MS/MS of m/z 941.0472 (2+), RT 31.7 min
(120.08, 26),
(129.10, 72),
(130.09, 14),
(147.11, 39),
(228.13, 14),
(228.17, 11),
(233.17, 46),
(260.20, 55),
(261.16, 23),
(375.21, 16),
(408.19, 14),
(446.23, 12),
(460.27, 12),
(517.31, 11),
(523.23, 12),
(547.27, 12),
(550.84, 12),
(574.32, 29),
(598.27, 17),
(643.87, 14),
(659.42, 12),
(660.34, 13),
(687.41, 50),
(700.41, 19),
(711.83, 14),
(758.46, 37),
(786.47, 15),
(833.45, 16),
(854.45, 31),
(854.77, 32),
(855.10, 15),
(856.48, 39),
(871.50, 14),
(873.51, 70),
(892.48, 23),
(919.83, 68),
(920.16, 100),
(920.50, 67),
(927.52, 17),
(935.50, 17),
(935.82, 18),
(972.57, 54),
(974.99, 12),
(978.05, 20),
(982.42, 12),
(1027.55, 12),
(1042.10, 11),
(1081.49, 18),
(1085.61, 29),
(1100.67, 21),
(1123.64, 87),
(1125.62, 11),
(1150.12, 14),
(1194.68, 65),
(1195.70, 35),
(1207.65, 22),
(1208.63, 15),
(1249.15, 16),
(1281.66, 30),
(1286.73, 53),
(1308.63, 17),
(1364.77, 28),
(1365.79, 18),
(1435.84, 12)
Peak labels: 120.08 -> Imm-F; 129.10 -> y1-H2O; 130.09 -> y1-NH3; 147.11 -> y1; 228.17 -> b2; 260.20 -> y2; 517.31 -> b5; 547.27 -> y5; 687.41 -> b7; 758.46 -> b8; 856.48 -> y8; 927.52 -> y9; 1123.64 -> y11; 1194.68 -> y12; 1364.77 -> y14; 1435.84 -> y15
Plausible peptides:
- VKFAAGIAPVAPVIGDDLK | 0.99
Elemental formula: C88H145N21O24
Calculated mass: 1880.0771 Da
Precursor error: +1.4 ppm
Matched intensity: 33%
Neutral mass: 1880.080 Da
Residues whose order the peaks leave open: V1-K2, F3-A4, G6-I7, P9-V10, P12-I14, G15-D17
Apparently also in the isolation window: FLM(+15.99)DESKDVNINIGEKVSVLNAEIK (3+, m/z 941.16): 261.16 -> b2; 408.19 -> b3; 574.32 -> y5; 786.47 -> y7; 873.51 -> y8; 972.57 -> y9; 982.42 -> b8; 1081.49 -> b9; 1100.67 -> y10; 1286.73 -> y12

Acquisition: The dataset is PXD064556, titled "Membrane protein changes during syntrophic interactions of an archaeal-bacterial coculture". The study covers Nitratidesulfovibrio vulgaris str. Hildenborough and Methanococcus maripaludis S2. Digestion enzyme: trypsin. For these measurements the instrument was Orbitrap Exploris 480 and fragmentation was done by HCD.